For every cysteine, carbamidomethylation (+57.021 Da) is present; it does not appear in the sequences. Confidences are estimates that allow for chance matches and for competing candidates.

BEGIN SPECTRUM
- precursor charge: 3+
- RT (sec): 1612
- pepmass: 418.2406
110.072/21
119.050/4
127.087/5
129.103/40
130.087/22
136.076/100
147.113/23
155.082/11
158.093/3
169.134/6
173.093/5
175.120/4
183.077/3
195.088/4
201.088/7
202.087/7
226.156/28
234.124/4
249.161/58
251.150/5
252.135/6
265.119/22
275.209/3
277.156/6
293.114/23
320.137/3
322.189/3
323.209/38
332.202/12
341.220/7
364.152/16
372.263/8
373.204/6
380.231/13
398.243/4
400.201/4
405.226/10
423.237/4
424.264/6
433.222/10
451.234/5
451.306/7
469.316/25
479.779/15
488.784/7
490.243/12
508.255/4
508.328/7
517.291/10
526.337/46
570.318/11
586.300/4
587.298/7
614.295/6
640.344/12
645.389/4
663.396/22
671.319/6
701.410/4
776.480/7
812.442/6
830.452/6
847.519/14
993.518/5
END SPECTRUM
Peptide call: LYEALHGPPKK
P(correct): 0.99
Molecular formula: C59H93N15O15
Matched intensity: 81%
Source protein: Adenylosuccinate synthetase isozyme 2 (ADSS2, P30520)
Species: Homo sapiens
Observed mass: 1251.700 Da
Annotation: {"110.072": "imm(H)", "127.087": "internal GP-CO", "129.103": "y1-H2O", "130.087": "y1-NH3", "136.076": "imm(Y)", "147.113": "y1", "155.082": "internal GP", "173.093": "internal EA-CO", "183.077": "internal EA-H2O", "195.088": "internal HG", "201.088": "internal EA", "226.156": "internal PK", "249.161": "a2", "251.150": "internal LH", "252.135": "internal GPP", "265.119": "internal YE-CO", "275.209": "y2", "277.156": "b2", "293.114": "internal YE", "322.189": "internal ALH", "323.209": "internal PPK", "332.202": "y6²⁺", "364.152": "internal YEA", "372.263": "y3", "380.231": "y7-NH3²⁺", "405.226": "internal LHGP", "424.264": "y8²⁺", "451.234": "internal EALH", "451.306": "y4-H2O", "469.316": "y4", "479.779": "y9-H2O²⁺", "488.784": "y9²⁺", "526.337": "y5", "570.318": "y10²⁺", "663.396": "y6", "776.480": "y7", "847.519": "y8"}

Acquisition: Sample: Homo sapiens. MS/MS fragmentation: HCD.